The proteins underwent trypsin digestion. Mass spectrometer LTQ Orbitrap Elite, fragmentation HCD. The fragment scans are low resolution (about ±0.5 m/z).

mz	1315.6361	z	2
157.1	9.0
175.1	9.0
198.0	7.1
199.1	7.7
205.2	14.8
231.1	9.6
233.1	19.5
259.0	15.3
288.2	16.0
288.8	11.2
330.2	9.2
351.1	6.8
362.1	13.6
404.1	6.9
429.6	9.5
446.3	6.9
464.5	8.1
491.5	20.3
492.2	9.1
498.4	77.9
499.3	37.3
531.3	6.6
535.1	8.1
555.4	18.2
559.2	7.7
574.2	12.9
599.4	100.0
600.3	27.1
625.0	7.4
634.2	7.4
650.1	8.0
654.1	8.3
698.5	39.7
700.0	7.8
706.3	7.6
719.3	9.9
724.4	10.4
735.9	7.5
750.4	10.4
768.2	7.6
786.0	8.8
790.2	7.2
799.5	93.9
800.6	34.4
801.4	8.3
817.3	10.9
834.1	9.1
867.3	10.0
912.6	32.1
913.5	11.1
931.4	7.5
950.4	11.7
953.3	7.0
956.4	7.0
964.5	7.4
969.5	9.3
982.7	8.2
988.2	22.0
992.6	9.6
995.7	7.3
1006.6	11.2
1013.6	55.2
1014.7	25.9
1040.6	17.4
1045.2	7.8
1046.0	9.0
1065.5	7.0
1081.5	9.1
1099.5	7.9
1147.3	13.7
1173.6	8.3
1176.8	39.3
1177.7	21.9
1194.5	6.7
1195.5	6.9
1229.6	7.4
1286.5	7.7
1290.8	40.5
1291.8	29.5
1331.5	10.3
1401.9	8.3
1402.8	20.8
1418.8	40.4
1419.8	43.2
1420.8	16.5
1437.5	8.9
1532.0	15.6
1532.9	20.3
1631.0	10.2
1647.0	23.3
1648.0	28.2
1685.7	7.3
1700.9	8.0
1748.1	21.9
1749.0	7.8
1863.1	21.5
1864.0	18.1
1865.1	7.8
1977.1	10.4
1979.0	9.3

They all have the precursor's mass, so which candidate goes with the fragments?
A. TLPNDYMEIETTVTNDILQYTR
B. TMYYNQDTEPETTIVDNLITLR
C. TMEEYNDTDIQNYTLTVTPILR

C, namely TMEEYNDTDIQNYTLTVTPILR.

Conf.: 0.99
Peak assignments: 157.1 is y1-18 | 175.1 is y1 | 205.2 is a2 | 233.1 is b2 | 288.2 is y2 | 362.1 is b3 | 498.4 is y4 | 599.4 is y5 | 600.3 is y5+i | 698.5 is y6 | 750.4 is b6-18 | 768.2 is b6 | 799.5 is y7 | 800.6 is y7+i | 912.6 is y8 | 913.5 is y8+i | 956.4 is a8 | 995.7 is y9-18 | 1013.6 is y9 | 1014.7 is y9+i | 1081.5 is b9-18 | 1099.5 is b9 | 1176.8 is y10 | 1177.7 is y10+i | 1194.5 is b10-18 | 1195.5 is b10-17 | 1290.8 is y11 | 1291.8 is y11+i | 1401.9 is y12-17 | 1418.8 is y12 | 1419.8 is y12+i | 1532.0 is y13 | 1647.0 is y14 | 1648.0 is y14+i | 1748.1 is y15 | 1749.0 is y15+i | 1863.1 is y16 | 1864.0 is y16+i | 1977.1 is y17